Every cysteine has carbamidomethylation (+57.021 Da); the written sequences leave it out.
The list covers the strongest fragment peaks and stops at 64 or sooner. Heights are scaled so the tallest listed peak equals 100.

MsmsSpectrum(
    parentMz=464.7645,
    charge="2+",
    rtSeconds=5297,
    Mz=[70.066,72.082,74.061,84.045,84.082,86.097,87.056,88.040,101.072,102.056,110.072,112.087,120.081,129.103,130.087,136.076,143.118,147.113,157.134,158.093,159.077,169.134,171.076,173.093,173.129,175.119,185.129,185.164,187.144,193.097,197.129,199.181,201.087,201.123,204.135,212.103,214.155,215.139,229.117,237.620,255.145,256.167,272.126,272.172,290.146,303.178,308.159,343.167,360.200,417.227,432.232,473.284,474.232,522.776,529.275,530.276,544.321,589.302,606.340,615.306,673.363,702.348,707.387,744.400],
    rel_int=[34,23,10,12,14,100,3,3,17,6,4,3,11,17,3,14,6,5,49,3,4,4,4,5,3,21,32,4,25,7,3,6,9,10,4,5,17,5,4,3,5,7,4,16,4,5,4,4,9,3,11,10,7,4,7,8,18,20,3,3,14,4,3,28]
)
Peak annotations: 175.119 = y1, 360.200 = y3, 473.284 = y4, 544.321 = y5, 673.363 = y6, 744.400 = y7, 185.129 = b2, 256.167 = b3, 158.093 = y1-NH3, 157.134 = a2, 173.093 = AE-CO internal, 201.087 = AE internal, 272.126 = AEA internal, 84.045 = immonium E-H2O, 86.097 = immonium L/I, 87.056 = immonium N, 102.056 = immonium E, 112.087 = immonium R-NH3
Top candidate: ALAEALANR
How sure: very high
Monoisotopic mass: 927.5138 Da
Mass error: +0.7 ppm
Intensity explained: 47%
Bonds covered: 6 of 8
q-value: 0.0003

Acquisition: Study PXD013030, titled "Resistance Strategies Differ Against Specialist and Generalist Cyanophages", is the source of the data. Sample details: organism: Synechococcus; treatment: cyanophage infection. Proteins were cut into peptides with trypsin. Acquisition details: instrument Q Exactive, fragmentation HCD.